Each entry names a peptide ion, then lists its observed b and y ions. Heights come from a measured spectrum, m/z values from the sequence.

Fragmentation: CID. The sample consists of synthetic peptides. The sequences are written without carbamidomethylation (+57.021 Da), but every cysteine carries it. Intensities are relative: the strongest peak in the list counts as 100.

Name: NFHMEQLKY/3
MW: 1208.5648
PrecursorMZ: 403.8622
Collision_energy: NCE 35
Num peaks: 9
182.08 50 y1
310.18 33 y2
330.13 33 b5^2
394.16 100 b6^2
423.26 83 y3
474.73 100 y7^2
514.75 33 b8^2
548.27 67 y8^2
551.32 33 y4

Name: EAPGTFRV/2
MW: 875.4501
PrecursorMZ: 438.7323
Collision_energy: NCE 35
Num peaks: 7
201.09 2 b2
274.19 2 y2
338.69 100 y6^2
380.19 1 b7^2
421.26 14 y3
579.32 2 y5
676.38 7 y6

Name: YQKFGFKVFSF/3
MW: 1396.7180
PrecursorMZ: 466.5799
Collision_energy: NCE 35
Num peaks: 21
166.09 22 y1
253.12 9 y2
292.13 16 b2
386.19 2 b6^2
387.71 3 y6^2
400.19 2 y3
416.22 2 y7^2
420.22 2 b3
450.24 3 b7^2
499.78 5 b8^2
553.81 42 y9^2
567.29 5 b4
573.31 12 b9^2
616.83 100 b10^2
617.83 29 y10^2
624.31 3 b5
627.35 7 y5
771.38 6 b6
774.42 2 y6
831.44 2 y7
978.51 2 y8

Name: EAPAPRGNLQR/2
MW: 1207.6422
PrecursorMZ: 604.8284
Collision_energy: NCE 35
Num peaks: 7
175.12 1 y1
420.74 2 y7^2
504.79 9 y9^2
540.31 100 y10^2
587.33 6 y5
906.48 2 b9
1034.54 8 b10

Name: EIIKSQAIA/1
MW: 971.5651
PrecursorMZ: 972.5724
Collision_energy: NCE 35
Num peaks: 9
356.22 2 b3
484.31 3 b4
571.34 4 b5
617.36 11 y6
699.40 11 b6
730.45 8 y7
770.44 24 b7
843.53 2 y8
883.52 100 b8

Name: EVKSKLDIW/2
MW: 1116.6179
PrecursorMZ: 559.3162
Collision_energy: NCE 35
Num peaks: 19
205.10 45 y1
229.12 6 b2
318.18 36 y2
343.22 5 b6^2
357.21 3 b3
400.73 1 b7^2
433.21 3 y3
444.25 4 b4
445.26 45 y7^2
457.27 15 b8^2
494.79 100 y8^2
546.29 3 y4
572.34 4 b5
674.39 12 y5
685.42 17 b6
761.42 47 y6
800.45 14 b7
889.51 22 y7
913.54 29 b8

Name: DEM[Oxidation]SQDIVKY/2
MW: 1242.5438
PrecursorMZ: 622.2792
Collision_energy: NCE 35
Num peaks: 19
182.08 4 y1
245.08 3 b2
310.18 59 y2
392.11 6 b3
409.24 20 y3
479.14 2 b4
500.24 9 y8^2
522.33 8 y4
531.74 15 b9^2
564.77 2 y9^2
607.20 5 b5
637.36 8 y5
722.23 6 b6
765.41 3 y6
835.31 23 b7
852.45 14 y7
934.38 100 b8
999.48 9 y8
1062.48 17 b9

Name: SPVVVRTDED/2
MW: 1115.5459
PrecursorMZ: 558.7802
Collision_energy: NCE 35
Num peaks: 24
185.09 11 b2
263.09 7 y2
284.16 42 b3
318.14 2 y5^2
319.70 2 b6^2
367.67 5 y6^2
370.23 5 b7^2
378.11 5 y3
383.23 34 b4
417.20 8 y7^2
427.74 19 b8^2
466.74 28 y8^2
479.16 23 y4
482.30 33 b5
492.26 96 b9^2
515.26 83 y9^2
635.26 41 y5
638.40 16 b6
734.33 100 y6
739.45 8 b7
833.40 82 y7
854.47 16 b8
932.47 42 y8
983.52 6 b9

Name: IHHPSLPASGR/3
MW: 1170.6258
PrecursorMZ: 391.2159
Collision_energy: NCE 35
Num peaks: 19
175.12 1 y1
232.14 1 y2
244.13 100 y5^2
251.15 4 b2
286.65 9 b5^2
300.68 9 y6^2
319.17 12 y3
343.19 32 b6^2
344.19 2 y7^2
427.24 3 b8^2
461.25 3 y9^2
470.75 1 b9^2
485.26 2 b4
487.26 72 y5
529.78 8 y10^2
572.29 8 b5
600.35 3 y6
685.38 31 b6
687.38 3 y7

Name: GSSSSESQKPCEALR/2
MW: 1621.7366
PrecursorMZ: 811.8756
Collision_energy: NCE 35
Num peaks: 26
359.24 5 y3
488.28 2 y4
535.20 2 b6
544.78 2 y9^2
568.24 2 b11^2
609.30 3 y10^2
622.23 2 b7
648.31 4 y5
652.82 4 y11^2
668.28 1 b13^2
696.33 12 y12^2
724.82 1 b14^2
739.85 6 y13^2
745.37 100 y6
750.29 8 b8
783.36 5 y14^2
873.46 26 y7
878.39 4 b9
975.44 2 b10
1001.52 9 y8
1088.55 19 y9
1217.59 4 y10
1264.51 5 b12
1304.63 4 y11
1391.66 2 y12
1448.63 4 b14

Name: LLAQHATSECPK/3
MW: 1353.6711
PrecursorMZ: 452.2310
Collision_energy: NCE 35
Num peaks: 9
227.18 14 b2
465.21 4 y8^2
529.24 2 y9^2
556.26 7 b10^2
564.76 100 y10^2
620.27 2 y5
621.30 26 y11^2
721.32 2 y6
792.36 1 y7

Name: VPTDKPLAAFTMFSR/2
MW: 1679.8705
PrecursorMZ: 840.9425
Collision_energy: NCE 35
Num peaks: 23
409.22 1 y3
413.20 8 b4
540.26 2 y4
541.30 14 b5
570.80 1 y10^2
634.84 16 y11^2
641.31 4 y5
692.36 3 y12^2
742.88 6 y13^2
751.43 3 b7
788.38 7 y6
791.41 28 y14^2
822.47 5 b8
859.41 12 y7
893.51 3 b9
930.45 9 y8
1040.58 2 b10
1043.53 5 y9
1140.59 100 y10
1141.63 45 b11
1268.68 8 y11
1383.71 4 y12
1484.76 4 y13